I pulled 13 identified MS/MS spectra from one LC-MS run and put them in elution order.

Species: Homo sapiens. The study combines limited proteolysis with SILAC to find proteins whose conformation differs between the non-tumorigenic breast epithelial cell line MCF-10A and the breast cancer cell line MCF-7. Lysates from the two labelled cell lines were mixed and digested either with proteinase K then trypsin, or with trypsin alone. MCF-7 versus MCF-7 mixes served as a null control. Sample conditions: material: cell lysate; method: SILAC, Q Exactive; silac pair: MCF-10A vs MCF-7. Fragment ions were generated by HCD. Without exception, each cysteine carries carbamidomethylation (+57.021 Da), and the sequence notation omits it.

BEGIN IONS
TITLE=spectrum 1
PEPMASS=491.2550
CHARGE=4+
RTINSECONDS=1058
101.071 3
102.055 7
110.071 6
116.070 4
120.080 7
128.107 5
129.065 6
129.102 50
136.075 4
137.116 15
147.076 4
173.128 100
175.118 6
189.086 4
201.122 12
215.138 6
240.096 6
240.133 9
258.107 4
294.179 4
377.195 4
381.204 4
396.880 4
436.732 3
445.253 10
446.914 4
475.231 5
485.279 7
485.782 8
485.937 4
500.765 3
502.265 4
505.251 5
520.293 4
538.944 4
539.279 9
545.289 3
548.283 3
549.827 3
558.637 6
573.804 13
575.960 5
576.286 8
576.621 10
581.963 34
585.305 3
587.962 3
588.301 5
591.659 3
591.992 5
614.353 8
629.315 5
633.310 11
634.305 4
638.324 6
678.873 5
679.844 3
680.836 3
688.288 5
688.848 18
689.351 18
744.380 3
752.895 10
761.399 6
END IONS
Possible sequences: {"SIEQKTEGAEKKQQMAR": "confident"}
Mass error: -4.6 ppm; Precursor neutral mass: 1960.991 Da
Interpreted peaks: 101.07 -> Imm-Q, 102.06 -> Imm-E, 129.07 -> int(GA), 173.13 -> a2, 175.12 -> y1, 201.12 -> b2, 240.10 -> int(EQ-H2O), 258.11 -> int(EQ), 377.20 -> y3, 381.20 -> y6++, 445.25 -> y7++, 500.77 -> y8-H2O++, 502.27 -> y13+++, 505.25 -> y4, 545.29 -> y9++, 573.80 -> y10++, 587.96 -> y15+++, 588.30 -> y15+++ isotope, 629.32 -> y11-H2O++, 633.31 -> y5, 638.32 -> y11++, 679.84 -> y12-H2O++, 688.85 -> y12++, 689.35 -> y12++ isotope, 744.38 -> y6-NH3, 752.90 -> y13++, 761.40 -> y6

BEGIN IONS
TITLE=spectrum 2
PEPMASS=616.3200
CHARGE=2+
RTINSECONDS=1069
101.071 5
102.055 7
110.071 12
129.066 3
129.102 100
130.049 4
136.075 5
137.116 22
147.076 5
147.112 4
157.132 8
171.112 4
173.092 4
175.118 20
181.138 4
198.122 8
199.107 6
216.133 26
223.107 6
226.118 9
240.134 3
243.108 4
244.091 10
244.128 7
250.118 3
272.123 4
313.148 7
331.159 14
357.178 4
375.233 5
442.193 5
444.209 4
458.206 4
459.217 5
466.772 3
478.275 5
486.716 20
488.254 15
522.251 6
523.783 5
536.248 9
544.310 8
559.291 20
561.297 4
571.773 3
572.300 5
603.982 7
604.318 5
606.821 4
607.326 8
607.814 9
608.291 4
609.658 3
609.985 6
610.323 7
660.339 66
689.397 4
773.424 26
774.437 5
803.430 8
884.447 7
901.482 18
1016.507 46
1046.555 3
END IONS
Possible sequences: {"SKDQITAGNAAR": "confident"}
Mass error: -5.0 ppm; Precursor neutral mass: 1230.625 Da
Interpreted peaks: 101.07 -> Imm-Q, 129.07 -> int(AG), 173.09 -> int(TA), 175.12 -> y1, 198.12 -> b2-H2O, 199.11 -> b2-NH3, 216.13 -> b2, 243.11 -> int(AGN), 244.09 -> int(DQ), 244.13 -> int(KD), 313.15 -> b3-H2O, 331.16 -> b3, 357.18 -> int(DQI), 442.19 -> b4-NH3, 459.22 -> b4, 488.25 -> y5, 559.29 -> y6, 572.30 -> b5, 660.34 -> y7, 773.42 -> y8, 884.45 -> y9-NH3, 901.48 -> y9, 1016.51 -> y10

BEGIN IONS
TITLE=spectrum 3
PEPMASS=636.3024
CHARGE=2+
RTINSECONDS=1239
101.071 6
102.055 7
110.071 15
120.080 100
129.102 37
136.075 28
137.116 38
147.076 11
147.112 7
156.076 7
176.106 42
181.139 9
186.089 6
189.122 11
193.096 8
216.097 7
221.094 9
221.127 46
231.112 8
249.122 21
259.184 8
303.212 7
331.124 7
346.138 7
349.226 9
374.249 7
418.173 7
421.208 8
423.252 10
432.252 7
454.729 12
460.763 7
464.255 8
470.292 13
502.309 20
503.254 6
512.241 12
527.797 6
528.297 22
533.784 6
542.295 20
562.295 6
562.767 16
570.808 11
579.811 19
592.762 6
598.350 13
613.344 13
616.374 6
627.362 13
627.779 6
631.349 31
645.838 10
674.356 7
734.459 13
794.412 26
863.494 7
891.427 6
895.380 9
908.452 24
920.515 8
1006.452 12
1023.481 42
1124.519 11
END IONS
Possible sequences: {"FTDNYEQARK": "confident"}
Mass error: -3.1 ppm; Precursor neutral mass: 1270.590 Da
Interpreted peaks: 101.07 -> Imm-Q, 102.06 -> Imm-E, 120.08 -> Imm-F, 129.10 -> y1-H2O, 136.08 -> Imm-Y, 147.11 -> y1, 221.13 -> a2, 231.11 -> b2-H2O, 249.12 -> b2, 303.21 -> y2, 331.12 -> int(TDN), 346.14 -> b3-H2O, 374.25 -> y3, 454.73 -> y7++, 502.31 -> y4, 512.24 -> y8++, 562.77 -> y9++, 613.34 -> y5-H2O, 631.35 -> y5, 794.41 -> y6, 891.43 -> y7-NH3, 908.45 -> y7, 1006.45 -> y8-NH3, 1023.48 -> y8, 1124.52 -> y9

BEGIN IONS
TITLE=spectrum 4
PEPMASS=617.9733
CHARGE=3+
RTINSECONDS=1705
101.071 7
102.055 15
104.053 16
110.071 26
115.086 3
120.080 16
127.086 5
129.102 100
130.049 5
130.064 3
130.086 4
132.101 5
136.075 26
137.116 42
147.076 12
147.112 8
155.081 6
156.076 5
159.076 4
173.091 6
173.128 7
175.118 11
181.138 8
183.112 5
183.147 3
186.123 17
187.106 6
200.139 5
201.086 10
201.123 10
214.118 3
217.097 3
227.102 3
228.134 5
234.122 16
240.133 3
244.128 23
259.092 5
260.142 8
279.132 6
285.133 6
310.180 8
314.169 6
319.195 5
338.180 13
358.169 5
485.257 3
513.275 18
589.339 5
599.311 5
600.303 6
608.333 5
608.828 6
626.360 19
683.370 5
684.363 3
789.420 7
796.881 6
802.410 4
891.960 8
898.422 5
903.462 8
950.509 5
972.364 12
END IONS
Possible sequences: {"MKMKETAENYLGHTAK": "fairly confident"}
Mass error: -2.1 ppm; Precursor neutral mass: 1850.898 Da
Interpreted peaks: 102.06 -> Imm-E, 104.05 -> Imm-M, 110.07 -> Imm-H, 129.10 -> y1-H2O, 130.09 -> y1-NH3, 136.08 -> Imm-Y, 147.11 -> y1, 200.14 -> y2-H2O, 201.12 -> y2-NH3, 260.14 -> b2, 319.20 -> y3, 513.28 -> y5, 626.36 -> y6, 789.42 -> y7, 796.88 -> y14++, 903.46 -> y8

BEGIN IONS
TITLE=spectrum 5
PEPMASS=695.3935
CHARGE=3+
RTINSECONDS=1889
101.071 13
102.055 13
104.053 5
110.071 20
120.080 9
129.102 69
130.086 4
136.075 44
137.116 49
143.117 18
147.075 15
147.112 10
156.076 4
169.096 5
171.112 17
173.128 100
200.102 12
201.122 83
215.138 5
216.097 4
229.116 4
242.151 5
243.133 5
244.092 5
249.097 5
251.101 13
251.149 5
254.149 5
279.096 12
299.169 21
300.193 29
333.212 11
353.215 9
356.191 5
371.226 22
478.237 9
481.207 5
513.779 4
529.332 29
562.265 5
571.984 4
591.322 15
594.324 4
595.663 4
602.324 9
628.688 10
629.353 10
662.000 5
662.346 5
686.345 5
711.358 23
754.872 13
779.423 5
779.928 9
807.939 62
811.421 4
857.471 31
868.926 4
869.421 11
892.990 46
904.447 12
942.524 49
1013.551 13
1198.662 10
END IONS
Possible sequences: {"TVVAVGSGSKGKGGEIQPVSVK": "fairly confident"}
Mass error: -2.4 ppm; Precursor neutral mass: 2083.159 Da
Interpreted peaks: 101.07 -> Imm-Q, 102.06 -> Imm-E, 129.10 -> y1-H2O, 130.09 -> y1-NH3, 143.12 -> int(VA-CO), 147.11 -> y1, 171.11 -> int(VA), 173.13 -> a2, 201.12 -> b2, 215.14 -> int(EI-CO), 243.13 -> int(EI), 244.09 -> int(GGE), 300.19 -> b3, 333.21 -> y3, 353.22 -> b4-H2O, 371.23 -> b4, 529.33 -> y5, 591.32 -> y12-NH3++, 595.66 -> y19+++, 628.69 -> y20+++, 779.42 -> y16++, 779.93 -> y16++ isotope, 807.94 -> y17++, 857.47 -> y18++, 892.99 -> y19++, 942.52 -> y20++, 1013.55 -> y10, 1198.66 -> y12

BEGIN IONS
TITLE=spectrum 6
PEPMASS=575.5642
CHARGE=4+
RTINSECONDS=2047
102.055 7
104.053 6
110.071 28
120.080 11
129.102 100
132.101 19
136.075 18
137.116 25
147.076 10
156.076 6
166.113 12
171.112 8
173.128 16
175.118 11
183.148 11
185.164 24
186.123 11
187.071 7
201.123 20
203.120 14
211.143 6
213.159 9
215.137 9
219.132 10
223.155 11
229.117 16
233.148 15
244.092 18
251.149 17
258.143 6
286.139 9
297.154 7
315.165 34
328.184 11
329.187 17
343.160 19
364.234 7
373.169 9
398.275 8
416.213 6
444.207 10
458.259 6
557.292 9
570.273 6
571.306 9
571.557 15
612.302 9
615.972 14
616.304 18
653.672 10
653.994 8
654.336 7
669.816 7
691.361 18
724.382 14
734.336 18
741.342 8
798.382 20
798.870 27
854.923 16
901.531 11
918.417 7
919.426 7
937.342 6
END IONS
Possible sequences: {"KVILHLKEDQTEYLEERR": "confident"}
Mass error: -2.4 ppm; Precursor neutral mass: 2298.228 Da
Interpreted peaks: 102.06 -> Imm-E, 110.07 -> Imm-H, 136.08 -> Imm-Y, 166.11 -> y2++, 175.12 -> y1, 211.14 -> b2-NH3, 364.23 -> int(ILH), 373.17 -> int(KED), 571.31 -> parent-NH3++++, 571.56 -> parent-NH3++++ isotope, 612.30 -> y9++, 615.97 -> y14+++, 616.30 -> y14+++ isotope, 653.67 -> y15+++, 669.82 -> y10++, 691.36 -> y16+++, 724.38 -> y17+++, 734.34 -> y11++, 798.38 -> y12++, 854.92 -> y13++

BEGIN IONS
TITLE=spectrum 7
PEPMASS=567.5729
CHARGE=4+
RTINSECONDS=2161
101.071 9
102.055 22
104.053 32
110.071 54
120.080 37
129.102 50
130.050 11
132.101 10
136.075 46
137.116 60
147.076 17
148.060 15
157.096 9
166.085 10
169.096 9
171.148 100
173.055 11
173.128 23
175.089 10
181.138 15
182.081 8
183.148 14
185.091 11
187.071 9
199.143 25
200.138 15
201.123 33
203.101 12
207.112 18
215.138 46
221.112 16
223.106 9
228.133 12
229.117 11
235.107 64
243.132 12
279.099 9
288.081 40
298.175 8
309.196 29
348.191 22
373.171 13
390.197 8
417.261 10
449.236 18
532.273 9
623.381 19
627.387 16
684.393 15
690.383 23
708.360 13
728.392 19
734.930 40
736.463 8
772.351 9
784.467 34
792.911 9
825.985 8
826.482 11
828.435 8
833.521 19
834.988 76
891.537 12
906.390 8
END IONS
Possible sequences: {"VVGDDLTVTNPKRIAKAVNEK": "fairly confident"}
Mass error: -0.9 ppm; Precursor neutral mass: 2266.262 Da
Interpreted peaks: 102.06 -> Imm-E, 129.10 -> y1-H2O, 171.15 -> a2, 199.14 -> b2, 288.08 -> int(GDD), 373.17 -> y3-NH3, 390.20 -> y3, 627.39 -> y11++, 690.38 -> y19+++, 734.93 -> y13++, 784.47 -> y14++, 825.99 -> y15-H2O++, 826.48 -> y15-NH3++, 834.99 -> y15++, 891.54 -> y16++

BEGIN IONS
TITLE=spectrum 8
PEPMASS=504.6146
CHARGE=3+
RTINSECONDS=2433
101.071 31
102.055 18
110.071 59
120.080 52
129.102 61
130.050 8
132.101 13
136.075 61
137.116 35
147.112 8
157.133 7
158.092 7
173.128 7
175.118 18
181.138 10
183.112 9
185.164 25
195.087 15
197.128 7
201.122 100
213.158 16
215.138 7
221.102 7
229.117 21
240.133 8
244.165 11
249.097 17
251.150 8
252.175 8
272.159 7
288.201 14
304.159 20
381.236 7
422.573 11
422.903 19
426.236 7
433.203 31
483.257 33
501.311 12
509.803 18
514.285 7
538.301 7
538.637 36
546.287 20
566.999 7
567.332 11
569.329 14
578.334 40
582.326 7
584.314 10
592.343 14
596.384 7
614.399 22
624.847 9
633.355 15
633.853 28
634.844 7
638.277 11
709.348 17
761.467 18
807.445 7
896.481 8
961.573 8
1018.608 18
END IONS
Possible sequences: {"DLQHGSLFLRTPK": "confident"}
Mass error: -2.4 ppm; Precursor neutral mass: 1510.822 Da
Interpreted peaks: 101.07 -> Imm-Q, 110.07 -> Imm-H, 120.08 -> Imm-F, 129.10 -> y1-H2O, 147.11 -> y1, 195.09 -> int(HG), 201.12 -> a2, 229.12 -> b2, 244.17 -> y2, 381.24 -> y6++, 501.31 -> y4, 509.80 -> y9++, 569.33 -> y10-H2O++, 578.33 -> y10++, 584.31 -> b10++, 596.38 -> y5-H2O, 614.40 -> y5, 633.36 -> y11-H2O++, 633.85 -> y11-NH3++, 634.84 -> b11++, 638.28 -> b6, 761.47 -> y6, 961.57 -> y8, 1018.61 -> y9

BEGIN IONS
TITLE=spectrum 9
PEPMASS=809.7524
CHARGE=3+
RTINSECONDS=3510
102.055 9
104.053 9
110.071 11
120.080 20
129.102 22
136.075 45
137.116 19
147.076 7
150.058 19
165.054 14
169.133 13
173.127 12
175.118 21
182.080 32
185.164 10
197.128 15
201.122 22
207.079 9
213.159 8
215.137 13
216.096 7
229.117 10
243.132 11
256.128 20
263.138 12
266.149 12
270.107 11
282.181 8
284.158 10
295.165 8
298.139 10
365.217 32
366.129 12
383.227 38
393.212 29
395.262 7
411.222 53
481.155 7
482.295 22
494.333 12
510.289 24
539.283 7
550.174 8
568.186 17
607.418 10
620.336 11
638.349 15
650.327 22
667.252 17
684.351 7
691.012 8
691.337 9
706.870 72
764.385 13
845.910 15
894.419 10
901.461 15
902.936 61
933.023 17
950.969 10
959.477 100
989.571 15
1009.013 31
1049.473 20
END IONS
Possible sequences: {"[Gln->pyro-Glu]-QVSLVINYDLPTNRENYIHR": "fairly confident"}
Mass error: +0.5 ppm; Precursor neutral mass: 2426.235 Da
Interpreted peaks: 102.06 -> Imm-E, 110.07 -> Imm-H, 136.08 -> Imm-Y, 173.13 -> int(SL-CO), 175.12 -> y1, 185.16 -> int(LV-CO), 201.12 -> int(SL), 213.16 -> int(LV), 216.10 -> int(TN), 229.12 -> int(DL), 298.14 -> b3, 383.23 -> a4, 393.21 -> b4-H2O, 411.22 -> b4, 482.30 -> a5, 510.29 -> b5, 650.33 -> y10++, 706.87 -> y11++, 764.39 -> y12++, 845.91 -> y13++, 894.42 -> y14-NH3++, 902.94 -> y14++, 950.97 -> y15-NH3++, 959.48 -> y15++, 1009.01 -> y16++

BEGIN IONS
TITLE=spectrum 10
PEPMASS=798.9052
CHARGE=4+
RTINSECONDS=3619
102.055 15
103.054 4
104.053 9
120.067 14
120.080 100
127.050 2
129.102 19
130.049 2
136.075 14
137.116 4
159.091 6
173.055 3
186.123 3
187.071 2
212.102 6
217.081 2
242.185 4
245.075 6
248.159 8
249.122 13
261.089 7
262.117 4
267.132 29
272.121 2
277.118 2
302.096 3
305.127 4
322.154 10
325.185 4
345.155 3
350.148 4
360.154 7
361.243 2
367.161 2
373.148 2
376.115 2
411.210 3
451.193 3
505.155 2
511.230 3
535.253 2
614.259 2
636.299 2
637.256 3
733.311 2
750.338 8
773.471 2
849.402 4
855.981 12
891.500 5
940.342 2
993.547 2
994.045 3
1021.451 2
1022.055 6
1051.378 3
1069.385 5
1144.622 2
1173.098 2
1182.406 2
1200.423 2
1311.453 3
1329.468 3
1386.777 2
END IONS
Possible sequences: {"YGKDATNVGDEGGFAPNILENKEGLELLKT": "fairly confident"}
Mass error: -2.2 ppm; Precursor neutral mass: 3191.592 Da
Interpreted peaks: 102.06 -> y1-H2O, 120.07 -> y1, 120.08 -> Imm-F, 136.08 -> Imm-Y, 173.06 -> int(GD), 186.12 -> int(GK), 187.07 -> int(DA), 212.10 -> int(PN), 217.08 -> int(DE-CO), 242.19 -> int(LK), 245.08 -> int(DE), 248.16 -> y2, 262.12 -> int(GGF), 272.12 -> int(VGD), 302.10 -> int(GDE), 325.19 -> int(PNI), 361.24 -> y3, 367.16 -> b7-NH3++, 511.23 -> b10++, 535.25 -> b5, 636.30 -> b6, 733.31 -> b7-NH3, 750.34 -> b7, 773.47 -> y7, 849.40 -> b8, 855.98 -> y15++, 891.50 -> y16++, 993.55 -> y18++, 994.05 -> y18++ isotope, 1021.45 -> b10, 1022.06 -> y19++, 1386.78 -> y12

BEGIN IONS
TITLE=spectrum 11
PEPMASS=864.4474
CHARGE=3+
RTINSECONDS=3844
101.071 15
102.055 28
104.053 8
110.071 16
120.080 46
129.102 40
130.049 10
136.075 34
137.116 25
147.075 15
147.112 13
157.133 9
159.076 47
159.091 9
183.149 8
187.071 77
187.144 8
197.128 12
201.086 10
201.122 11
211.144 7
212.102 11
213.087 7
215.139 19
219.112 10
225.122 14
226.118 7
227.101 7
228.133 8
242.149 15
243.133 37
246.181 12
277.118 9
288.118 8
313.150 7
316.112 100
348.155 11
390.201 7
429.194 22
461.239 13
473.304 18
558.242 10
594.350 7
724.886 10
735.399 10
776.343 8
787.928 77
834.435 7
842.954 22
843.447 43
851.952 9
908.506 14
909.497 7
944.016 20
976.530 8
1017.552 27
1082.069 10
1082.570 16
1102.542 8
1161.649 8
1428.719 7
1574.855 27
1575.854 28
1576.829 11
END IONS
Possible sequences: {"DAELEFAIQPNTTGKQLFDQVVK": "confident"}
Mass error: -2.9 ppm; Precursor neutral mass: 2590.320 Da
Interpreted peaks: 101.07 -> Imm-Q, 102.06 -> Imm-E, 120.08 -> Imm-F, 129.10 -> y1-H2O, 147.11 -> y1, 159.08 -> a2, 187.07 -> b2, 201.09 -> int(AE), 212.10 -> int(PN), 215.14 -> int(EL-CO), 219.11 -> int(FA), 225.12 -> int(EL-H2O), 226.12 -> int(QP), 228.13 -> int(QV), 242.15 -> int(IQ), 243.13 -> int(EL), 246.18 -> y2, 277.12 -> int(EF), 288.12 -> a3, 313.15 -> int(PNT), 316.11 -> b3, 348.16 -> int(EFA), 390.20 -> int(LEF), 429.19 -> b4, 461.24 -> int(LEFA), 473.30 -> y4, 558.24 -> b5, 735.40 -> y6, 776.34 -> b7, 787.93 -> y14++, 842.95 -> y15-H2O++, 843.45 -> y15-NH3++, 851.95 -> y15++, 908.51 -> y16++, 944.02 -> y17++, 976.53 -> y8, 1017.55 -> y18++, 1082.07 -> y19++, 1082.57 -> y19++ isotope, 1161.65 -> y10, 1574.86 -> y14, 1575.85 -> y14 isotope

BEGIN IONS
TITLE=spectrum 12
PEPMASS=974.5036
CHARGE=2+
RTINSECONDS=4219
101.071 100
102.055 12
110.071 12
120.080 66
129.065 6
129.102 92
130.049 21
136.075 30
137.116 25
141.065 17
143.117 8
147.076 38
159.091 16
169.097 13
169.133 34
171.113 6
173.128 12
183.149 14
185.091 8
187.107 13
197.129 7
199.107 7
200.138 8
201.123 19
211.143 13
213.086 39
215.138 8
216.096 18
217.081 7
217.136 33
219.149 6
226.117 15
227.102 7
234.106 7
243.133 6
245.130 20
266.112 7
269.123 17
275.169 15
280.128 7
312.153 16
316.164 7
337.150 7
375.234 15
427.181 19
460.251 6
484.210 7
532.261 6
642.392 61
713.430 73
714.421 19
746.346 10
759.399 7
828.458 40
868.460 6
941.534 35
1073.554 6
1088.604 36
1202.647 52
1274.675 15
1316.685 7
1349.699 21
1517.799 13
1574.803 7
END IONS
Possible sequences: {"IMEGPAFNFLDAPAVRVT": "confident"}
Mass error: +0.1 ppm; Precursor neutral mass: 1946.993 Da
Interpreted peaks: 102.06 -> y1-H2O, 120.08 -> Imm-F, 143.12 -> int(AV-CO), 169.10 -> int(PA), 171.11 -> int(AV), 201.12 -> y2-H2O, 217.14 -> a2, 226.12 -> int(GPA), 245.13 -> b2, 316.16 -> int(PAF), 375.23 -> y3, 642.39 -> y6, 713.43 -> y7, 746.35 -> b7, 759.40 -> y14++, 828.46 -> y8, 941.53 -> y9, 1088.60 -> y10, 1202.65 -> y11, 1349.70 -> y12, 1517.80 -> y14, 1574.80 -> y15

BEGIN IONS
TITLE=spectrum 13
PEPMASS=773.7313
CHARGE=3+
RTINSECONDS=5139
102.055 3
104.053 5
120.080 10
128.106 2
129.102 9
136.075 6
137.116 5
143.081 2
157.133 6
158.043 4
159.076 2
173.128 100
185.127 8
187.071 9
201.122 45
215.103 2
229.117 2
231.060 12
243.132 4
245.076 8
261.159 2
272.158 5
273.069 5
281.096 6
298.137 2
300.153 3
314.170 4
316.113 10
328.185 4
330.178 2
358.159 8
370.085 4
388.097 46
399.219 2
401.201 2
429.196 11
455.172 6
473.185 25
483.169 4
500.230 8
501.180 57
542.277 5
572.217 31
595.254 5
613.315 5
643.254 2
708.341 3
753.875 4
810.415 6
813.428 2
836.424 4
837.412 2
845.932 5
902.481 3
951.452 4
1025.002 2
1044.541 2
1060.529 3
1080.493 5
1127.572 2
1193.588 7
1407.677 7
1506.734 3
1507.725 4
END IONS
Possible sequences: {"SLADELALVDVLEDKLKGEMM": "confident"}
Mass error: -1.2 ppm; Precursor neutral mass: 2318.172 Da
Interpreted peaks: 102.06 -> Imm-E, 104.05 -> Imm-M, 173.13 -> a2, 201.12 -> b2, 272.16 -> b3, 281.10 -> y2, 298.14 -> y5++, 300.15 -> int(LAD), 314.17 -> int(ELA), 316.11 -> int(ADE), 328.19 -> int(LVD), 358.16 -> int(DEL), 399.22 -> int(ALVD), 429.20 -> int(LADE), 595.25 -> y5, 708.34 -> y6, 753.88 -> y13++, 810.42 -> y14++, 813.43 -> b8, 836.42 -> y7, 837.41 -> y15-NH3++, 845.93 -> y15++, 902.48 -> y16++, 951.45 -> y8, 1080.49 -> y9, 1193.59 -> y10, 1407.68 -> y12, 1506.73 -> y13, 1507.73 -> y13 isotope